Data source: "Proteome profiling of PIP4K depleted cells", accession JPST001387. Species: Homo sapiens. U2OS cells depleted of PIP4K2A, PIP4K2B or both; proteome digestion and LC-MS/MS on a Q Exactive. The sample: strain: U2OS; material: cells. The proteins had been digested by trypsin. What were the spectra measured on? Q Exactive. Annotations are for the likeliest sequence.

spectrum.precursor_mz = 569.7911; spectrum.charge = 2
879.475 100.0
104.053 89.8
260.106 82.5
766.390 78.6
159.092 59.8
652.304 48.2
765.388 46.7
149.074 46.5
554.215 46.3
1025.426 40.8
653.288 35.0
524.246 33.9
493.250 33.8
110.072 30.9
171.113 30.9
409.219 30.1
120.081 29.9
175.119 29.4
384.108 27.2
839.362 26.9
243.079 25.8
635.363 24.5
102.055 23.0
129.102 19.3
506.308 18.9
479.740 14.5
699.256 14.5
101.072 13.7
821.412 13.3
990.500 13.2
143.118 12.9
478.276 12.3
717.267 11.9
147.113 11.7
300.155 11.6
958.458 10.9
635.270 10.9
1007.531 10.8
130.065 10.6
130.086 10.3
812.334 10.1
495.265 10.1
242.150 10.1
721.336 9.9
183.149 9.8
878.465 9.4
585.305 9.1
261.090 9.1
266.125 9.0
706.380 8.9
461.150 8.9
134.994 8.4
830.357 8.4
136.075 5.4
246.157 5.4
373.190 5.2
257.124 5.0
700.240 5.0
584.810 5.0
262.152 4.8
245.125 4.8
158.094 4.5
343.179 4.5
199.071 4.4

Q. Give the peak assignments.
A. y1 = 175.12, y2 = 246.16, y4 = 506.31, y6 = 766.39, y7 = 879.48, y8 = 1007.53, b2 = 260.11, b3 = 373.19, y1-NH3 = 158.09, y8-NH3 = 990.50, y8-H2O(2+) = 495.27, b2-NH3 = 243.08, imm. Q = 101.07, imm. E = 102.06, imm. M = 104.05, imm. F = 120.08

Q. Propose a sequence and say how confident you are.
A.
1) MQIMEFLAR | firm, 99%
Further peaks fit a co-eluting peptide: QQSEEDLLLQDFSR [z=3] - b2 = 257.12, y2 = 262.15, y3 = 409.22, y4 = 524.25, y5 = 652.30, b6 = 717.27, y6 = 765.39, b7 = 830.36